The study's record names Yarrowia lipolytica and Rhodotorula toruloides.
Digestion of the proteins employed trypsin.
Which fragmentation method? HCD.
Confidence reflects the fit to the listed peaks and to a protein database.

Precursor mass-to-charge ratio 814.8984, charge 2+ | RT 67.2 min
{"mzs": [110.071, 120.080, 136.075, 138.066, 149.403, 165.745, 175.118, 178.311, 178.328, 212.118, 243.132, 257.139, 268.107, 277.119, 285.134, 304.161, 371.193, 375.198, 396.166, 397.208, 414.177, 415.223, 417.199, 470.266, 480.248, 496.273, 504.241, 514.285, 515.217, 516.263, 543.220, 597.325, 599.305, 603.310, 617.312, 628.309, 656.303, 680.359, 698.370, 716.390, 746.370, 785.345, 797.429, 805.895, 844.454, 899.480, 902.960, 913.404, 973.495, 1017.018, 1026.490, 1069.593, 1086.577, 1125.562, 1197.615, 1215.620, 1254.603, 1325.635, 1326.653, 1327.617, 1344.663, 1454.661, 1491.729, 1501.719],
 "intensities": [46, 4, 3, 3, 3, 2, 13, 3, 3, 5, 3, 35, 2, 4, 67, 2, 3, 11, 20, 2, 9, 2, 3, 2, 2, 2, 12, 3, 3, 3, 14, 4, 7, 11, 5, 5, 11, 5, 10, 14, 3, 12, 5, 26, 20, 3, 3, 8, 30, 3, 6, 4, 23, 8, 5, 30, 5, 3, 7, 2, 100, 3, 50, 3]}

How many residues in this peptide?
13 residues.

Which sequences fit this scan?
  HFEELEQLVEAER - confident

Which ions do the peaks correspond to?
y1: 175.118
y2: 304.161
y3: 375.198
y4: 504.241
y5: 603.310
y6: 716.390
y7: 844.454
y8: 973.495
y9: 1086.577
y10: 1215.620
y11: 1344.663
y12: 1491.729
y12²⁺: 746.370
b2: 285.134
b3: 414.177
b4: 543.220
b5: 656.303
b6: 785.345
b7: 913.404
b8: 1026.490
b9: 1125.562
b10: 1254.603
b11: 1325.635
y10-H2O: 1197.615
y10-H2O²⁺: 599.305
y11-H2O: 1326.653
b3-H2O: 396.166
a2: 257.139
a5: 628.309
precursor-H2O²⁺: 805.895
internal-EL: 243.132
internal-FE: 277.119
internal-LEQ: 371.193
immonium H: 110.071
immonium F: 120.080

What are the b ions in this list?
b2, b3, b4, b5, b6, b7, b8, b9, b10 and b11.

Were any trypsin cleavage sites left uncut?
Count: 0.